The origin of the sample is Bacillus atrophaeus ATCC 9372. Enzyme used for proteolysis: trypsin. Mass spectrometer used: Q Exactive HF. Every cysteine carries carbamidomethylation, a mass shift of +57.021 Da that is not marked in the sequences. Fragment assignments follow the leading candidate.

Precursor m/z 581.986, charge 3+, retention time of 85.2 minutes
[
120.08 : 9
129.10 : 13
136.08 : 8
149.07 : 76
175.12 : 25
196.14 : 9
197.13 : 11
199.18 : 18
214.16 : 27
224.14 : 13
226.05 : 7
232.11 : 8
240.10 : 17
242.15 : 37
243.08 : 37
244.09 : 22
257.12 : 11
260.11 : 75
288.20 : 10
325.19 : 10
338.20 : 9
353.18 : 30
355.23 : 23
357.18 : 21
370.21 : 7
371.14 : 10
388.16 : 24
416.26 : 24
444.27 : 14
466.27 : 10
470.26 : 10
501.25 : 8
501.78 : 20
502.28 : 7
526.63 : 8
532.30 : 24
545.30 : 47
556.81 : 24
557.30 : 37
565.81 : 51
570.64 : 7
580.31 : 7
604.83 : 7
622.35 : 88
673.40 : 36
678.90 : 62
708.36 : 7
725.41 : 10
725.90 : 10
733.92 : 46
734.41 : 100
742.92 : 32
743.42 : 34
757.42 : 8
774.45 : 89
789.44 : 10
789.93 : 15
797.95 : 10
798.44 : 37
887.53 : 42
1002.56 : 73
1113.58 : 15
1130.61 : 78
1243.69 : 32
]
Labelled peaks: 734.41 [y12-NH3++] | 774.45 [y6] | 622.35 [y10++] | 1130.61 [y9] | 260.11 [b2] | 1002.56 [y8] | 678.90 [y11++] | 565.81 [y9++] | 545.30 [y4] | 733.92 [y12-H2O++] | 887.53 [y7] | 243.08 [b2-NH3] | 242.15 [int. QL] | 557.30 [y9-NH3++] | 798.44 [y13-NH3++] | 673.40 [y5] | 743.42 [y12++ iso1] | 1243.69 [y10] | 742.92 [y12++] | 214.16 [int. QL-CO] | 175.12 [y1] | 556.81 [y9-H2O++] | 388.16 [b3] | 416.26 [y3] | 355.23 [int. QLI] | 244.09 [int. QD] | 357.18 [int. IQD] | 501.78 [y8++] | 1113.58 [y9-NH3] | 444.27 [y7++] | 257.12 [int. QQ] | 288.20 [y2] | 470.26 [int. LIQD] | 371.14 [b3-NH3] | 797.95 [y13-H2O++] | 501.25 [b4] | 757.42 [y6-NH3] | 232.11 [a2] | 370.21 [int. QQL]
Putative peptide: MQQLIQDITKEQLR
Probability correct: 99%
Modified residues: none
Theoretical neutral mass: 1742.9349 Da
Share of listed intensity explained: 79%
Bonds covered: 12 of 13
Source protein: Large ribosomal subunit protein bL19 (rplS, A0ABM5LW99)
Residues: 1-14
Species: Bacillus atrophaeus
Precursor neutral mass: 1742.936 Da
Stretches of unproven order: M1-Q2